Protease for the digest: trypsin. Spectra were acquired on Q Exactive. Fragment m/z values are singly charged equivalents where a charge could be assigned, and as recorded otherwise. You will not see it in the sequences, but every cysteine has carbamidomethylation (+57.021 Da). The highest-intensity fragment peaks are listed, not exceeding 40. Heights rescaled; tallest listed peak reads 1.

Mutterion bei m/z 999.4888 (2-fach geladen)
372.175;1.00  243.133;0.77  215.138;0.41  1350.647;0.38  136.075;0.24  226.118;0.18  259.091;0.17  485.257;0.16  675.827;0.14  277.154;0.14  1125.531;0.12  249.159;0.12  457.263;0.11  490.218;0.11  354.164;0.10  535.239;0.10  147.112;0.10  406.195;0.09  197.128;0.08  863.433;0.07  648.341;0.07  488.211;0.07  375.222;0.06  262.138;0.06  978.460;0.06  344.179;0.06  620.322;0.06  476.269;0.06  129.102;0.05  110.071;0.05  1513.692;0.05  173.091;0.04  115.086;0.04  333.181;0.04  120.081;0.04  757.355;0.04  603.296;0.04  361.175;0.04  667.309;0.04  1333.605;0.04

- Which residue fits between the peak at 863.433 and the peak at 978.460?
  It works out to 115.027, which fits aspartate (D) (residue mass 115.027).

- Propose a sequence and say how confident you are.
  LEEIYPQFDSQTATLDK
Confidence in the match: near certain, 99%
Lower-ranked matches: none

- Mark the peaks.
  imm. F (120.081) | y1-H2O (129.102) | imm. Y (136.075) | y1 (147.112) | internal TA (173.091) | a2 (215.138) | internal PQ (226.118) | b2 (243.133) | internal IY-CO (249.159) | internal EE (259.091) | y2 (262.138) | internal IY (277.154) | a3 (344.179) | b3-H2O (354.164) | b3 (372.175) | y3 (375.222) | internal EIY (406.195) | a4 (457.263) | y4 (476.269) | b4 (485.257) | internal PQFD (488.211) | internal EEIY (535.239) | y12-NH3^2 (667.309) | y12^2 (675.827) | y13^2 (757.355) | y8 (863.433) | y9 (978.460) | y10 (1125.531) | b11-NH3 (1333.605) | y12 (1350.647) | y13 (1513.692)

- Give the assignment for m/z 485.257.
  It is b4 at m/z 485.257: the first 4 residues (LEEI), charge 1+.

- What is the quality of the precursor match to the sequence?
  The m/z should be 999.4888 in theory, so the error is 0.0 ppm.

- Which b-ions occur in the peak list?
  b2, b3 and b4.